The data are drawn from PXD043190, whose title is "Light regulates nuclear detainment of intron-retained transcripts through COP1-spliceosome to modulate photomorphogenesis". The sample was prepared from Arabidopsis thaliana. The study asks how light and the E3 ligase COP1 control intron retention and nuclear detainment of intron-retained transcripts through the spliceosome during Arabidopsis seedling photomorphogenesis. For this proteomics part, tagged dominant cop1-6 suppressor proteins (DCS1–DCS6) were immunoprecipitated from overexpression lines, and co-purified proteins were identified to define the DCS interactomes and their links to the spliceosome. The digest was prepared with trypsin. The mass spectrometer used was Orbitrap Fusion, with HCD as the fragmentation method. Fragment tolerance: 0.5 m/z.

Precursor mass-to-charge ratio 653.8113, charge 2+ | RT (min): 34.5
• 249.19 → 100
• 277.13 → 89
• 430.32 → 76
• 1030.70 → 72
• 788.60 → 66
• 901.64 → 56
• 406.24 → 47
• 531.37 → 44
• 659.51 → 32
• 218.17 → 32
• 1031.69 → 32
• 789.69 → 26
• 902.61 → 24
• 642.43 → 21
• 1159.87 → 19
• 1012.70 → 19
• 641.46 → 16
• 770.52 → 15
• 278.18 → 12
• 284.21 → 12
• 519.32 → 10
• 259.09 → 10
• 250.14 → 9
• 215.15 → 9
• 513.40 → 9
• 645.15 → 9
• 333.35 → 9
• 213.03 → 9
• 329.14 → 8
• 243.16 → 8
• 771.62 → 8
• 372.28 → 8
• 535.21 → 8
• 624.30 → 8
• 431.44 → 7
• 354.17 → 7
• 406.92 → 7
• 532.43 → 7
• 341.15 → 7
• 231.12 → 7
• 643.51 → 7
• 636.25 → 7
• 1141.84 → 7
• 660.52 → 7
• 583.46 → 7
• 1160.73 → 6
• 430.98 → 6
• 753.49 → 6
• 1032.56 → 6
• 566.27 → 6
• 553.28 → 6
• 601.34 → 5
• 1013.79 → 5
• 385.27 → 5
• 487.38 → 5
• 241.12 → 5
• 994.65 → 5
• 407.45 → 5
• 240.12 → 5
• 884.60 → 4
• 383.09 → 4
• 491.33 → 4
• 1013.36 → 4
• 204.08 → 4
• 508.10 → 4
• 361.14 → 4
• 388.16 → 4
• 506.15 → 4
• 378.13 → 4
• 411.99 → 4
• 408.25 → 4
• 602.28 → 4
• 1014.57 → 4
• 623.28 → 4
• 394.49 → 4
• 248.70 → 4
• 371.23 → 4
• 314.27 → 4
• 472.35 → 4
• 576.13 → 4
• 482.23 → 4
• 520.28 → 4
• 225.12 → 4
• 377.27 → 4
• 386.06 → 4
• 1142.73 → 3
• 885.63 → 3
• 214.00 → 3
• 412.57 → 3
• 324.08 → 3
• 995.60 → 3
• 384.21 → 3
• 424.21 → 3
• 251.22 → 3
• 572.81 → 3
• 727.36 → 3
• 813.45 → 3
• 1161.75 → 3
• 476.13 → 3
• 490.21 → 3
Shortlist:
- FEELEQTPDAK	secure, 99%
PTMs: none
Chemical formula: C57H87N13O22
Monoisotopic mass: 1305.6089 Da
Precursor error: -0.6 ppm
Share of listed intensity explained: 71%
Cleavages seen: 9 of 10
Measured neutral mass: 1305.608 Da
Peptide ends: one end was not made by the enzyme
Order taken from the database: A10-K11
Peak annotations:
| m/z | ion |
|---|---|
| 218.17 | y2 |
| 333.35 | y3 |
| 430.32 | y4 |
| 531.37 | y5 |
| 659.51 | y6 |
| 788.60 | y7 |
| 901.64 | y8 |
| 1030.70 | y9 |
| 1159.87 | y10 |
| 277.13 | b2 |
| 406.24 | b3 |
| 519.32 | b4 |
| 513.40 | y5-H2O |
| 641.46 | y6-H2O |
| 642.43 | y6-NH3 |
| 770.52 | y7-H2O |
| 1012.70 | y9-H2O |
| 259.09 | b2-H2O |
| 388.16 | b3-H2O |
| 249.19 | a2 |
| 491.33 | a4 |
| 645.15 | precursor-H2O^2 |
| 520.28 | b4 iso1 |
| 532.43 | y5 iso1 |
| 643.51 | y6-NH3 iso1 |
| 660.52 | y6 iso1 |
| 771.62 | y7-H2O iso1 |
| 789.69 | y7 iso1 |
| 902.61 | y8 iso1 |
| 1031.69 | y9 iso1 |